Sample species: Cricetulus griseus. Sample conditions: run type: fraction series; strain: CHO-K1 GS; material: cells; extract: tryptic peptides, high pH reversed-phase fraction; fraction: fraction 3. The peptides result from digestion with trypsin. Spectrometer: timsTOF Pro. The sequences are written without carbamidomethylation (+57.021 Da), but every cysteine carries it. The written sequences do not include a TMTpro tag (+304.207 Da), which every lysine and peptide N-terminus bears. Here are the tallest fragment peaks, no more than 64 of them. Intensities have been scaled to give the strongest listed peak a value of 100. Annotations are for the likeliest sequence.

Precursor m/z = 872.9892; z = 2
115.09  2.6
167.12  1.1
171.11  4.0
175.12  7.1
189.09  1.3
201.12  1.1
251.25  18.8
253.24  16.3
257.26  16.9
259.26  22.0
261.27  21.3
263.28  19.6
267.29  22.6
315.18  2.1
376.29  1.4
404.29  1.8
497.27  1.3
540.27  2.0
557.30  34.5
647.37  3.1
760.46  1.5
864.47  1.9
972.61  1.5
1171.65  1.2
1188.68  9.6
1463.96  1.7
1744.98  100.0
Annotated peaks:
y1: 175.12
a1: 376.29
b1: 404.29
y5-NH3: 540.27
y5: 557.30
b3: 647.37
b4: 760.46
p-NH3++: 864.47
b6: 972.61
b8-NH3: 1171.65
b8: 1188.68
p: 1744.98
Proposed sequence: VQDILVTDPPTSR
Confidence: very high, 99%
Modified residues: only the fixed ones; Molecular formula: C70[13C]7H130N18[15N]2O25; Calculated mass: 1743.9692 Da; Precursor mass error: -3.0 ppm; Share of listed intensity explained: 52%; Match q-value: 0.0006